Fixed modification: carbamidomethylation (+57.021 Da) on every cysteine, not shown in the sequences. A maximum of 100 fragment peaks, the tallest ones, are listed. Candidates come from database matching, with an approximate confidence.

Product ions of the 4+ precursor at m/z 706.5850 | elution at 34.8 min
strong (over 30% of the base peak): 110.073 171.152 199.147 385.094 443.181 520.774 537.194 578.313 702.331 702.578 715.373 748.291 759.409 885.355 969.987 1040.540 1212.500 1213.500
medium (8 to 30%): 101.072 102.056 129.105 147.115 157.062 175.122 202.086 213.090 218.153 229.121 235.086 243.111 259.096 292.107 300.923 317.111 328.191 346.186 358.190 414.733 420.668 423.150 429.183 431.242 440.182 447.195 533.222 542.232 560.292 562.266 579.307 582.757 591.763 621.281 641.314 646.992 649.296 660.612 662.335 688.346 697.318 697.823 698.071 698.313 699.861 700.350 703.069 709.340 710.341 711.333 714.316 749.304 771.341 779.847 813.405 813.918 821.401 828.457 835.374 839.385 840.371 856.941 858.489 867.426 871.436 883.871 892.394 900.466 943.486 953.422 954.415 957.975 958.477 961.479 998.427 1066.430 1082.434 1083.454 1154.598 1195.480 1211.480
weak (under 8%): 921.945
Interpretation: HN[-17.0265]GMNPNHPTVSGTNQNPDIHFQQR - about even, 60%; HNGMN[-17.0265]PNHPTVSGTNQNPDIHFQQR - less likely, 15%
The site of the modification is ambiguous.
Peak labels, assuming the first: Imm-Q at 101.072; Imm-H at 110.073; y1 at 175.122; int PD at 213.090; int DI at 229.121; b2 at 235.086; int NQ at 243.111; b3 at 292.107; y5(2+) at 358.190; y6(2+) at 414.733; b4 at 423.150; y3 at 431.242; b8(2+) at 443.181; y8(2+) at 520.774; b10-H2O(2+) at 533.222; b5 at 537.194; b10(2+) at 542.232; y4 at 578.313; b11-H2O(2+) at 582.757; b11(2+) at 591.763; y17(3+) at 646.992; precursor-NH3(4+) at 702.331; precursor-NH3(4+) M+1 at 702.578; b14(2+) at 714.316; y5 at 715.373; b7 at 748.291; b15(2+) at 771.341; y14(2+) at 821.401; y6 at 828.457; b16(2+) at 835.374; b8 at 885.355; b17(2+) at 892.394; y7 at 943.486; y17-NH3(2+) at 961.479; y17(2+) at 969.987; b19(2+) at 998.427; y8 at 1040.540; b10-NH3 at 1066.430; b10 at 1083.454

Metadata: Sample details: material: bacterial cells; medium: meat simulation medium; time: exponential growth phase. Proteolysis was carried out with trypsin. Measured on Q Exactive HF-X (HCD).